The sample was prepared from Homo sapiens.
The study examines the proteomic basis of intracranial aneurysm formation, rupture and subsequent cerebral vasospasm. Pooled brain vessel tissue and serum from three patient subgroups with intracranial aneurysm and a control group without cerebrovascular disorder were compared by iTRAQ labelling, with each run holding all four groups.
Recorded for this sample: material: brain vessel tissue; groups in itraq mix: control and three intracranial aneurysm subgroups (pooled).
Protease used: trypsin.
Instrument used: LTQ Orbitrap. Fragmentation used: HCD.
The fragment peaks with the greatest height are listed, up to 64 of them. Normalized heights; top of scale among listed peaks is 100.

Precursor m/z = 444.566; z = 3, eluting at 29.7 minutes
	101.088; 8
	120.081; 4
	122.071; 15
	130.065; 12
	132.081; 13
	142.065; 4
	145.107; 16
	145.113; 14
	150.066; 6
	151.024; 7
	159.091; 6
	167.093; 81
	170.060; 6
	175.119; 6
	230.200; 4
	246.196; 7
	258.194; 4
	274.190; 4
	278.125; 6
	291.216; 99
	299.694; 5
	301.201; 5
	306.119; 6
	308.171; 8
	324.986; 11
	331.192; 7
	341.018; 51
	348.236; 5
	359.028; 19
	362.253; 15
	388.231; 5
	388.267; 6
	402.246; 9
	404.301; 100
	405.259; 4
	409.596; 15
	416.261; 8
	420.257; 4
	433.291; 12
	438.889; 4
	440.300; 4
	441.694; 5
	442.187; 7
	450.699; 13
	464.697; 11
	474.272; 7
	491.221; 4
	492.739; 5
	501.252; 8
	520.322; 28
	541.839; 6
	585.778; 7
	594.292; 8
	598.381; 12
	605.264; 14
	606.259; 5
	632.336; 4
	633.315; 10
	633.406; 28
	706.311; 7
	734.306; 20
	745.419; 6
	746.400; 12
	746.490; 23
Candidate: [iTRAQ4plex]-WC[Carbamidomethyl]NEH[Carbamidomethyl]LK[iTRAQ4plex] (good)
Chemical formula: C53[13C]6H90N16[15N]2O15S
Theoretical neutral mass: 1330.6696 Da
Share of listed intensity explained: 35%
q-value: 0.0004
Precursor neutral mass: 1330.676 Da
Order taken from the database: none
Peak assignments:
imm. W	159.091
y1-NH3	274.190
y1	291.216
y3 2+	299.694
b1	331.192
y2	404.301
precursor-NH3 3+	438.889
b5 2+	464.697
b2	491.221
y6-NH3 2+	492.739
y6 2+	501.252
y3	598.381
b3	605.264
a4	706.311
b4	734.306